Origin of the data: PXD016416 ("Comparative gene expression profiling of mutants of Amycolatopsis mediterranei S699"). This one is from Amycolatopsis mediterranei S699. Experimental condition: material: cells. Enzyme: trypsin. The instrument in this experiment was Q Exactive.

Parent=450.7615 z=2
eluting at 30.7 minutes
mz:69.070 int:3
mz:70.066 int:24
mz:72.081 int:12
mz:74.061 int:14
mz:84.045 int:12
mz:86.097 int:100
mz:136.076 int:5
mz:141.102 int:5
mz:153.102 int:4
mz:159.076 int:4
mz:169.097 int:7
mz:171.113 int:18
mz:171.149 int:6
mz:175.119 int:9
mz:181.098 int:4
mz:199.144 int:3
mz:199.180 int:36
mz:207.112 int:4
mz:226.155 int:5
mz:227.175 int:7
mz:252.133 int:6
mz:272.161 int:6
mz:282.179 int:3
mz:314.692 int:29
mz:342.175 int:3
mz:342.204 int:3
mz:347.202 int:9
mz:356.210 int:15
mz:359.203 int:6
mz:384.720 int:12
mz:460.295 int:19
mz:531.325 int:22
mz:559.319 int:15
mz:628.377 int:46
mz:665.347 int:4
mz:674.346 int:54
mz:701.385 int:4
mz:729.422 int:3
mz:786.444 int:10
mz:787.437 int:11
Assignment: IIDVTPSR - secure
Mods: none; Molecular formula: C39H69N11O13; Calculated mass: 899.5076 Da; Precursor mass error: +0.9 ppm; Matched intensity: 52%; Bonds covered: 5 of 7; Species: Amycolatopsis mediterranei; Order not fixed by the main ion series: V4-T5, P6-S7
Matched peaks:
mz:69.070 int:3 "?"
mz:70.066 int:24 "immonium P"
mz:72.081 int:12 "immonium V"
mz:74.061 int:14 "immonium T"
mz:84.045 int:12 "?"
mz:86.097 int:100 "immonium L/I"
mz:136.076 int:5 "?"
mz:141.102 int:5 "?"
mz:153.102 int:4 "?"
mz:159.076 int:4 "?"
mz:169.097 int:7 "?"
mz:171.113 int:18 "?"
mz:171.149 int:6 "?"
mz:175.119 int:9 "y1"
mz:181.098 int:4 "?"
mz:199.144 int:3 "?"
mz:199.180 int:36 "a2"
mz:207.112 int:4 "?"
mz:226.155 int:5 "?"
mz:227.175 int:7 "b2"
mz:252.133 int:6 "?"
mz:272.161 int:6 "?"
mz:282.179 int:3 "?"
mz:314.692 int:29 "?"
mz:342.175 int:3 "y3-17"
mz:342.204 int:3 "b3"
mz:347.202 int:9 "?"
mz:356.210 int:15 "?"
mz:359.203 int:6 "y3"
mz:384.720 int:12 "?"
mz:460.295 int:19 "?"
mz:531.325 int:22 "?"
mz:559.319 int:15 "y5"
mz:628.377 int:46 "?"
mz:665.347 int:4 "?"
mz:674.346 int:54 "y6"
mz:701.385 int:4 "?"
mz:729.422 int:3 "?"
mz:786.444 int:10 "?"
mz:787.437 int:11 "y7"
Likely also present: IGTPALATR, charge 2, m/z 450.27; its peaks: b2 = 171.113, b3 = 272.161, y3 = 347.202, y5 = 531.325, y6 = 628.377, y7 = 729.422, y8 = 786.444